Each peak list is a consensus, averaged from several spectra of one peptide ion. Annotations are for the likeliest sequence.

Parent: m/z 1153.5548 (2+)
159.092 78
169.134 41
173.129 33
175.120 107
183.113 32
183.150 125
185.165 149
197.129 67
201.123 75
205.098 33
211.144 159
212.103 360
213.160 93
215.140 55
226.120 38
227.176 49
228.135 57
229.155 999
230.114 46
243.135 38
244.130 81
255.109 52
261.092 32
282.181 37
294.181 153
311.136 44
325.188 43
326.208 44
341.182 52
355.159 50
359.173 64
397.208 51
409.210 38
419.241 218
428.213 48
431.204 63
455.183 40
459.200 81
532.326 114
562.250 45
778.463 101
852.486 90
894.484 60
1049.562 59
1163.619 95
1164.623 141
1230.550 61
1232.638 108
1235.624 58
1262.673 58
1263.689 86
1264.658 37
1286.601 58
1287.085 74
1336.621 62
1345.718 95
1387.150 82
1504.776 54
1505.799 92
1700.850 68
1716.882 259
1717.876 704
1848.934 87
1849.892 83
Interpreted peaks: [(175.120, "y1"), (419.241, "y3"), (532.326, "y4"), (778.463, "y6"), (1163.619, "y10"), (1262.673, "y11"), (1504.776, "y13"), (1716.882, "y15"), (459.200, "b5"), (255.109, "b4-H2O"), (431.204, "a5"), (159.092, "W immonium"), (1263.689, "y11 isotope"), (1505.799, "y13 isotope")]
Ranking:
#1 GGSAWMPDNQVNGVDFVLPFR | 0.99
Elemental formula: C104H152N28O30S | Calculated monoisotopic mass: 2305.0950 Da | Explained intensity: 22% | Bonds covered: 9 of 20 | Organism: Escherichia coli

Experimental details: The sample is from Escherichia coli. The technique used to fragment the peptides was HCD.